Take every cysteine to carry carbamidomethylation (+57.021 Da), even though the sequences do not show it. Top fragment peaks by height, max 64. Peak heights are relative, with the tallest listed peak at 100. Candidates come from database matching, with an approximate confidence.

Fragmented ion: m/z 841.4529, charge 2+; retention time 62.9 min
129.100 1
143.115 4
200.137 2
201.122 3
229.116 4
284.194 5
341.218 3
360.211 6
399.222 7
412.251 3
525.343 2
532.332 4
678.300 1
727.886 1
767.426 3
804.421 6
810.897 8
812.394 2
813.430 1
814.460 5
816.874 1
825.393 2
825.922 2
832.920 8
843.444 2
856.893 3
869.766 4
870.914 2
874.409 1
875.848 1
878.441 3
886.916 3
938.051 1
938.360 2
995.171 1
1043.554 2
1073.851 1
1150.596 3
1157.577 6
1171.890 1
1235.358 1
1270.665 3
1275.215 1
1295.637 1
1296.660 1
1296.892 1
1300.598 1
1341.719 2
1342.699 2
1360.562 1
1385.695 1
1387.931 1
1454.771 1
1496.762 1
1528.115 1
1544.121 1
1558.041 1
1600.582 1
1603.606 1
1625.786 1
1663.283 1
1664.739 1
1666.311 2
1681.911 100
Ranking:
#1 NILAINNDPNAPIFR - very likely
Modifications: none | Chemical formula: C75H120N22O22 | Calculated monoisotopic mass: 1680.8948 Da | Explained intensity: 56% | Bonds covered: 6 of 14 | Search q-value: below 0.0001 | Residues whose order the peaks leave open: N1-I2, N6-D8, P9-A11, P12-R15
Annotated peaks: y4 (532.33); y7 (814.46); y10 (1157.58); y11 (1270.67); y13 (1454.77); y13²⁺ (727.89); b3 (341.22); b4 (412.25); b5 (525.34); b11 (1150.60); y7-NH3²⁺ (399.22); b13-H2O (1342.70); a2 (200.14); precursor (1681.91)

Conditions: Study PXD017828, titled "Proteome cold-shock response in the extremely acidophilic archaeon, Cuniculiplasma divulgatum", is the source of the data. Sample organism: Cuniculiplasma divulgatum. Experimental condition: strain: S5 (JCM 30642T); material: cells; medium: modified DSMZ medium 88. Digestion enzyme: trypsin.